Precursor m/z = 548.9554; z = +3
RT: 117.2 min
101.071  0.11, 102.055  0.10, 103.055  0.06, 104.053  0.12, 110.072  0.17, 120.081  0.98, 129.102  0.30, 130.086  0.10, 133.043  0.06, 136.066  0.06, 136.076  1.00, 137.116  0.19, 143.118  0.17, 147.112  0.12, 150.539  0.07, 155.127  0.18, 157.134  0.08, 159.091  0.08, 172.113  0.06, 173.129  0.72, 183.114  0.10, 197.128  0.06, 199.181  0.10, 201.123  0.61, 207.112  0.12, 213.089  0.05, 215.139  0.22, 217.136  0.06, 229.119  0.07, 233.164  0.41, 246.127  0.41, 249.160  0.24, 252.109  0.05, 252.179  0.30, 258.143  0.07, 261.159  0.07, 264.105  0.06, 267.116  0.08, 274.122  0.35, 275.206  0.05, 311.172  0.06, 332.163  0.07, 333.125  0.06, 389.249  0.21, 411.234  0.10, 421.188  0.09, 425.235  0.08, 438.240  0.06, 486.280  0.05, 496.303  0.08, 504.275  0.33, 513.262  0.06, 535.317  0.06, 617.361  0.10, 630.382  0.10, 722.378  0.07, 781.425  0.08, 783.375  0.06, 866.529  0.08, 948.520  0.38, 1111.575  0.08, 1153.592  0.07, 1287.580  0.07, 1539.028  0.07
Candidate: FIC(cam)IYPAYLN(deam)NKK
Confidence in the match: very high, 98%
Mods: carbamidomethylation on C3 and deamidation on N10
Calculated monoisotopic mass: 1643.8382 Da
Mass error: +3.8 ppm
Intensity explained: 40%
Backbone bonds with an ion: 9 of 12
Observed mass: 1643.844 Da
Order taken from the database: F1-I2, P6-Y8
Fragment assignments: immonium F 120.08, y1-H2O 129.10, y1-NH3 130.09, immonium C(cam) 133.04, immonium Y 136.08, y1 147.11, a2 233.16, b2 261.16, y2 275.21, y3 389.25, b3 421.19, y4 504.28, y5 617.36, y8 948.52, y9 1111.58

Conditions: The biological material was derived from Homo sapiens. Protease for the digest: trypsin. Fragmentation | HCD.